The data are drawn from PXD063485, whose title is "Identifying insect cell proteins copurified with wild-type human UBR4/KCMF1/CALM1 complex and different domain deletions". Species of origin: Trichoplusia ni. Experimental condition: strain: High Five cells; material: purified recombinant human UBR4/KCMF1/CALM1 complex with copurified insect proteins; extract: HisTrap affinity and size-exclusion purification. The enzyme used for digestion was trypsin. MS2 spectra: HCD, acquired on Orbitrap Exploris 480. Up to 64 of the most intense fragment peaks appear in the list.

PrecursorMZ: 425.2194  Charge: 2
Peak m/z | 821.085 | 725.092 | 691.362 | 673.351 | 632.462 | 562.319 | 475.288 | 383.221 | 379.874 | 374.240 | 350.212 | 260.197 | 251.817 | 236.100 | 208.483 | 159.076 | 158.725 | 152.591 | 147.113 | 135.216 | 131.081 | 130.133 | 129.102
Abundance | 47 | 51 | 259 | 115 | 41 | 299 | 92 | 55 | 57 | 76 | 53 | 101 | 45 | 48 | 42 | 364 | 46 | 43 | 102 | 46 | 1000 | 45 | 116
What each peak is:
147.113 y1 +K
260.197 y2 +L
374.240 y3 +N
475.288 y4 +T
562.319 y5 +S
691.362 y6 +E
159.076 b2 +SA
129.102 y1-H2O
673.351 y6-H2O
131.081 a2
Leading candidate: SAESTNLK, almost certain
Formula: C34H60N10O15; Theoretical neutral mass: 848.4240 Da; Precursor mass error: +0.3 ppm; Intensity explained: 80%; Bond coverage: 6 of 7; Source protein: Citrate synthase (LOC113496076, A0A7E5VS57); Position in protein: 29-36; Neutral mass: 848.424 Da; Termini: one end was not made by the enzyme; Order not shown by the fragments: S1-A2